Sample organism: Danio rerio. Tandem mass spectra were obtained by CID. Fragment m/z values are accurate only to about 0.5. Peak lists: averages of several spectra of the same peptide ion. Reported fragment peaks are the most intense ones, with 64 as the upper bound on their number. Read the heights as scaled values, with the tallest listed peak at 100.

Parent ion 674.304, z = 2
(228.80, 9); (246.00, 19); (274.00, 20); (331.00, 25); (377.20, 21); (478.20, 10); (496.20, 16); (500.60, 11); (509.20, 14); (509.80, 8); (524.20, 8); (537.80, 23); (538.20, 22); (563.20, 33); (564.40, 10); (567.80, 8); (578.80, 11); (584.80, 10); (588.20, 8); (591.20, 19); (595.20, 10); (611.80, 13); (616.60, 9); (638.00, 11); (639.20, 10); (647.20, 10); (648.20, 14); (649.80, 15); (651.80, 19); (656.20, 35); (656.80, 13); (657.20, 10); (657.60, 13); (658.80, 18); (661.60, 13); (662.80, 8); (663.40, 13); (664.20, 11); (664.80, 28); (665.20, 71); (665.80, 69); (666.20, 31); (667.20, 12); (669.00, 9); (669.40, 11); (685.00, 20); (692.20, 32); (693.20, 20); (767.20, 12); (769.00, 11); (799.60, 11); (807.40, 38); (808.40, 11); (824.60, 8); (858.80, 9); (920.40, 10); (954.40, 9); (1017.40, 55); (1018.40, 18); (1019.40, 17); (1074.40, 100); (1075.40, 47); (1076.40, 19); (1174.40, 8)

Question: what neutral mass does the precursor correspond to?
It comes to 1346.593 Da, via (m/z − 1.00728) × 2.

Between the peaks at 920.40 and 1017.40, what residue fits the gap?
Measured gap 97.00 versus residue mass 97.05: a match to proline (P).

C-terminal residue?
Arginine [R].

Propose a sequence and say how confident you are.
C[+57.0215]LGPLDEWSDR 99%

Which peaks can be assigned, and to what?
246.00 → a(2)
274.00 → b(2)
331.00 → b(3)
377.20 → y(3)
509.20 → y(8)(2+)
537.80 → y(9)(2+)
563.20 → y(4)
656.20 → b(6)
665.20 → precursor-H2O(2+)
692.20 → y(5)
767.20 → b(7)-H2O
807.40 → y(6)
808.40 → y(6)+i
920.40 → y(7)
1017.40 → y(8)
1018.40 → y(8)+i
1074.40 → y(9)
1075.40 → y(9)+i